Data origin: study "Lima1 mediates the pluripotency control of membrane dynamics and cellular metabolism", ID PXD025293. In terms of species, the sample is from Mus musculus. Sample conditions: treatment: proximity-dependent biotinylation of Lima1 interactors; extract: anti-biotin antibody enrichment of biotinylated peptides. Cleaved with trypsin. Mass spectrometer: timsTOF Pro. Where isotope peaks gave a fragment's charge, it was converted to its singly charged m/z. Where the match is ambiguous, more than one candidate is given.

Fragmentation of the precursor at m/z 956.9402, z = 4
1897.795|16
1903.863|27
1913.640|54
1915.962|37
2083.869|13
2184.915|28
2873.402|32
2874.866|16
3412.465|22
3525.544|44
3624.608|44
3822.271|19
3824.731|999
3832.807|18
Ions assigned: y14 = 1897.80, y15 +W = 2083.87, y16 +T = 2184.92, y26 = 3412.47, y27 +L = 3525.54, y28 +V = 3624.61, prec = 3824.73
Peptide: SLVLQRPQTWGDC(cam)VTWAC(cam)HHWHTQYC(cam)N(deam)NIR (25%); SLVLQRPQTWGDC(cam)VTWAC(cam)HHWHTQYC(cam)NN(deam)IR (25%); SLVLQRPQTWGDC(cam)VTWAC(cam)HHWHTQ(deam)YC(cam)NNIR (5%)
Same sequence; the site is what is uncertain.
Measured neutral mass: 3823.732 Da